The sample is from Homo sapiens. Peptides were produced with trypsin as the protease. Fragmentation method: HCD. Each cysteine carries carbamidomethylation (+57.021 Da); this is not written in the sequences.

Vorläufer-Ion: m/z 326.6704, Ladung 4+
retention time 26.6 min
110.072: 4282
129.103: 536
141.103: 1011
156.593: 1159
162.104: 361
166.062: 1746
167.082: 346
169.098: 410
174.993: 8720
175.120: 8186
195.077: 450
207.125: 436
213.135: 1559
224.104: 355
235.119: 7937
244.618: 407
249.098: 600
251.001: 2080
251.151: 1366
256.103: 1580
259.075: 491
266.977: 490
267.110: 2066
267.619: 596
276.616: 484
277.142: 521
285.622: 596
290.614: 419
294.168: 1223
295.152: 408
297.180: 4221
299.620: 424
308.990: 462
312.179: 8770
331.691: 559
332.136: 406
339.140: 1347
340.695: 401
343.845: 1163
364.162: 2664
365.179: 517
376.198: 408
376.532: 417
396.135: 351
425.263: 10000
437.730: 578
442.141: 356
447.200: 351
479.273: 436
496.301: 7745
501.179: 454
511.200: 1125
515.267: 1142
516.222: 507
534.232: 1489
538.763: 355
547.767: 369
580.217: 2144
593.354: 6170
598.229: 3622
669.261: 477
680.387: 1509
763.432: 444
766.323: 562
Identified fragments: y3+ at 425.263; y2+ at 312.179; y1+ at 175.120; PH internal at 235.119; y4+ at 496.301; y5+ at 593.354; imm(H) at 110.072; y5++ at 297.180; PHEM[Oxidation]S internal at 598.229; PHE internal at 364.162; HE internal at 267.110; y3++ at 213.135; y6+ at 680.387; LH internal at 251.151; y2-H2O+ at 294.168; y2++ at 156.593; PHEM[Oxidation] internal at 511.200; PA-CO internal at 141.103; HE-H2O internal at 249.098; y6-H2O++ at 331.691; y9+++ at 365.179; HEM[Oxidation]S internal at 501.179; PH-CO internal at 207.125; y4-NH3+ at 479.273; PA internal at 169.098; y2-NH3+ at 295.152; y6++ at 340.695
Sequence: LPHEM[Oxidation]SPALHR (prob. 99%)
Matched intensity: 70% | Bonds covered: 7 of 10 | Source protein: GTP-binding protein Rhes (RASD2, Q96D21) | Taxon: Homo sapiens | Residues the ladder does not order: L1-P2, H3-M5